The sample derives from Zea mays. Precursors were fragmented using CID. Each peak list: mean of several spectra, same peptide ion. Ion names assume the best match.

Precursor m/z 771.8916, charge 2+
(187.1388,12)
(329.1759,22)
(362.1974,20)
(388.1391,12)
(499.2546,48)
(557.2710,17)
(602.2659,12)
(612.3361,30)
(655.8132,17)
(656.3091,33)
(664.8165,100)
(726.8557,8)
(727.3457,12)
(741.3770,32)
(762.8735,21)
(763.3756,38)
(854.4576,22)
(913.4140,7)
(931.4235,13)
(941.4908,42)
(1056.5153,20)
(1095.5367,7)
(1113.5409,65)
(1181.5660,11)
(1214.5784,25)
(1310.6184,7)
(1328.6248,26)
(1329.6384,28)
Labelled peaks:
mz,ion
362.1974,y3
499.2546,y4
612.3361,y5
741.3770,y6
854.4576,y7
941.4908,y8
1056.5153,y9
1113.5409,y10
557.2710,y10++
1214.5784,y11
1328.6248,y12
664.8165,y12++
329.1759,b3
602.2659,b6
931.4235,b9
1181.5660,b11
1095.5367,y10-H2O
1310.6184,y12-H2O
655.8132,y12-H2O++
656.3091,y12-NH3++
913.4140,b9-H2O
187.1388,a2
762.8735,p-H2O++
388.1391,internal-NTGD
763.3756,p-H2O++ isotope
1329.6384,y12 isotope
Putative peptide: TINTGDSLEIHSQK [99%]
Chemical formula: C64H107N19O25
Calculated mass: 1541.7686 Da
Bonds covered: 10 of 13
Stretches of unproven order: T1-I2, S12-K14